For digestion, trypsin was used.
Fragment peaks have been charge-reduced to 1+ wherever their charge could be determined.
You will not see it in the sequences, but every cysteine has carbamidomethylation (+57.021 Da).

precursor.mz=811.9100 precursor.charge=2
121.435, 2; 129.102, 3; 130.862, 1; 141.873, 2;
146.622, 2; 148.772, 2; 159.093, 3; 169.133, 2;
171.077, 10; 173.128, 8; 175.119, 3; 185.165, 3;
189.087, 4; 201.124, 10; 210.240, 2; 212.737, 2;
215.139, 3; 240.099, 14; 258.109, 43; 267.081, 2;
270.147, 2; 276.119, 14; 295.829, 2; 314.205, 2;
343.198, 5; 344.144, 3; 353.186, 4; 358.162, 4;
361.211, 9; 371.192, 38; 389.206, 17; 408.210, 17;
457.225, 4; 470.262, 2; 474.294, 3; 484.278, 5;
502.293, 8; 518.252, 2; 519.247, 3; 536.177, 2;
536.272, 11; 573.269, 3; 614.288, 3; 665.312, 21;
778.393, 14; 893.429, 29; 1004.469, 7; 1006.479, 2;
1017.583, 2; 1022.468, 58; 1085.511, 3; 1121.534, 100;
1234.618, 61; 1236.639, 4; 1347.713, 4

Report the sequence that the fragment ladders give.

Since the precursor at m/z 811.9100 has charge 2+, its neutral mass is 1621.805 Da.

With water plus a proton (19.018) as the starting point, the y ladder from the C-terminus reads:
y? 408.210: +389.192 = residues left unassigned
y? 536.272: +128.062 = Q
y? 665.312: +129.040 = E
y? 778.393: +113.081 = L/I
y? 893.429: +115.036 = D
y? 1022.468: +129.039 = E
y? 1121.534: +99.066 = V
y? 1234.618: +113.084 = L/I
y? 1347.713: +113.095 = L/I
Taking the last y ion from MH+ leaves 275.10 = a gap consistent with M(+15.99) + Q

The b series is read from the N-terminus and starts from a proton (1.007):
b2 189.087: +188.080 = a gap consistent with G + M, or S + T
b3 276.119: +87.032 = S
b4 389.206: +113.087 = L/I
b5 502.293: +113.087 = L/I

What the steps support is [gap 188.080]SLLVEDLEQ[gap 389.192]; they leave the rest open. I and L are not distinguished.

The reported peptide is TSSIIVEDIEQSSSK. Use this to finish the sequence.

188.080 = TS (calculated 188.080)
389.192 = SSSK (calculated 389.191)
Peptide mass: 1621.805 Da (calculated).

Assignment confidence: 99%
Annotation:
* 1121.534 = y_10
* 1234.618 = y_11
* 1022.468 = y_9
* 258.109 = b_3-H2O
* 371.192 = b_4-H2O
* 893.429 = y_8
* 665.312 = y_6
* 408.210 = y_4
* 389.206 = b_4
* 778.393 = y_7
* 276.119 = b_3
* 536.272 = y_5
* 171.077 = b_2-H2O
* 201.124 = SI internal
* 361.211 = a_4
* 173.128 = SI-CO internal
* 502.293 = b_5
* 1004.469 = y_9-H2O
* 484.278 = b_5-H2O
* 1347.713 = y_12
* 189.087 = b_2
* 358.162 = EDI internal
* 474.294 = a_5
* 519.247 = y_5-NH3
* 129.102 = y_1-H2O
* 344.144 = VED internal
* 518.252 = y_5-H2O